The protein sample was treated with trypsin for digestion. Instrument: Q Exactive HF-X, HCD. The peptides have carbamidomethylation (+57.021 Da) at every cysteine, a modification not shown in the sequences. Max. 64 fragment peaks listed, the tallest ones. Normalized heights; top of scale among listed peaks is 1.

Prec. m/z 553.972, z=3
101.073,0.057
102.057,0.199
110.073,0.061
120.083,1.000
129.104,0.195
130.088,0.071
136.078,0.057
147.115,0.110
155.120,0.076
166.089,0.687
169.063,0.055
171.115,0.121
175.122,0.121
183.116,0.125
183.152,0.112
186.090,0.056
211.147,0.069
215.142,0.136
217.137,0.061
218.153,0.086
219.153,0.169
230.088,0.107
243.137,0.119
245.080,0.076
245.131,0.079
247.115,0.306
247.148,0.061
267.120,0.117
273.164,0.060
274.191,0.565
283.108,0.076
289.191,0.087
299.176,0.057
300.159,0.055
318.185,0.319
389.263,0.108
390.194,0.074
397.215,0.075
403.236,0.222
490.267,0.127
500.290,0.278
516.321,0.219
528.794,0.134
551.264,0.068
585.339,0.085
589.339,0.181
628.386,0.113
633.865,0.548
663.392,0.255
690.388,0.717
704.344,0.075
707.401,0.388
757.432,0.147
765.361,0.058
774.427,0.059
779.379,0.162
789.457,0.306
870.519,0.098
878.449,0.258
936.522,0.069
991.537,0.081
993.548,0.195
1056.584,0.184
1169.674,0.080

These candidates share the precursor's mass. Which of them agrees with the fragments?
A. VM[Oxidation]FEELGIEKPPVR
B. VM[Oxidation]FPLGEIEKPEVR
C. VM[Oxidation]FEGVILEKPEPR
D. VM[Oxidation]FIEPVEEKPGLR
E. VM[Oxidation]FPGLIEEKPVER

Candidate B, VM[Oxidation]FPLGEIEKPEVR. Matched b and y ions per candidate: 6 for A, 14 for B, 4 for C, 4 for D and 11 for E.

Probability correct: 0.99
Annotation:
y1 175.12
y2 274.19
y3 403.24
y4 500.29
y5 628.39
y6 757.43
y7 870.52
y9 1056.58
y9^2+ 528.79
y10 1169.67
y10^2+ 585.34
y11^2+ 633.87
y12^2+ 707.40
b2 247.12
b2-CH4SO 183.12
int(PLGE) 397.22
Imm-E 102.06
Imm-F 120.08
Likely interfering peptide: LGEHNIDVLEGNEQFINAAK (4+), giving y1 147.12, b2 171.12, y2 218.15, y3 289.19, b3 300.16, y5 516.32, b5 551.26, y6 663.39, b7 779.38, b8 878.45, b9 991.54